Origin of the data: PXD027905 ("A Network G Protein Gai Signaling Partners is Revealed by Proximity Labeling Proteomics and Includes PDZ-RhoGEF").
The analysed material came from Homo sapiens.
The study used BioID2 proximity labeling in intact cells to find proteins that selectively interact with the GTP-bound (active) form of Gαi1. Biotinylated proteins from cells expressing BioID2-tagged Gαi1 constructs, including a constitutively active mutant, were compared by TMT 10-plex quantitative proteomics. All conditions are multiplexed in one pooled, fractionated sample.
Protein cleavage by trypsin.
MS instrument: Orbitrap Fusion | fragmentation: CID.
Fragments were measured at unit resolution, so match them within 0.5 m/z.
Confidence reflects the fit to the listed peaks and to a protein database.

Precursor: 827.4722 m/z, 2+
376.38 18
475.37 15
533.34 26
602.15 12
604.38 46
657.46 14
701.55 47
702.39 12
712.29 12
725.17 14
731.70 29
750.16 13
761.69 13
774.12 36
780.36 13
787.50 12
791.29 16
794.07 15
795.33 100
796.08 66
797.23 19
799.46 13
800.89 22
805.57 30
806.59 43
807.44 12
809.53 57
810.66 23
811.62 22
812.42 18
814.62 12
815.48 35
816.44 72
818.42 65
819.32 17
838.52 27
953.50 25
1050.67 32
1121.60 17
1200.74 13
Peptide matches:
  (+229.16)-FGVAPDHPEVK(+229.16) [very high, 99%]
Calculated mass: 1652.9292 Da; Mass error: +0.4 ppm; Cleavages seen: 6 of 10; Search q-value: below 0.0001; Source protein: NADPH:adrenodoxin oxidoreductase, mitochondrial (FDXR, P22570); Protein's organism: Homo sapiens; Precursor neutral mass: 1652.930 Da
Marked peaks: 376.38: y1, 475.37: y2, 701.55: y4, 838.52: y5, 1050.67: y7, 1121.60: y8, 533.34: b3, 816.44: b6, 604.38: y3 or b4, 953.50: y6 or b7, 818.42: prec-H2O²⁺, 702.39: y4 isotope